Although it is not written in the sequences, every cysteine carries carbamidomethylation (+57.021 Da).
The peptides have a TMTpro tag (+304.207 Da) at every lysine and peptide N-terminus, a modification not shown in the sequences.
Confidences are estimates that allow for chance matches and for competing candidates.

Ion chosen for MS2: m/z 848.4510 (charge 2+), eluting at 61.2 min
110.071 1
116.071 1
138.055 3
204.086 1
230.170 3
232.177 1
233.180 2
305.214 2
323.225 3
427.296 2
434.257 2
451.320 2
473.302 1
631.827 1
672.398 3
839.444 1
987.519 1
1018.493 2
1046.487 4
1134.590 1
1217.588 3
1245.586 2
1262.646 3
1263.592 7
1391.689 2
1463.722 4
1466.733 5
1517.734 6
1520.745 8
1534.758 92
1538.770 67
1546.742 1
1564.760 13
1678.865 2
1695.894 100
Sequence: EQFWEQAK plus a sodium ion in place of a proton (+21.982 Da), site not determined
P(correct): 0.40
Runners-up: something unlisted (confidence 0.60)
Neutral mass: 1694.887 Da
Assignments: 305.214 whole tag, 434.257 b1+, 451.320 y1+, 631.827 y7++, 839.444 precursor-H2O++, 987.519 y5+, 1018.493 a5+, 1046.487 b5+, 1134.590 y6+, 1217.588 a7+, 1245.586 b7+, 1262.646 y7+, 1695.894 precursor+

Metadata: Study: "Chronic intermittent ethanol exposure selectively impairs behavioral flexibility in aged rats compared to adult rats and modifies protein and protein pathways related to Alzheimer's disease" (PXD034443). The sample was prepared from Rattus norvegicus. Proteins were proteolysed with trypsin. Instrument: Q Exactive HF.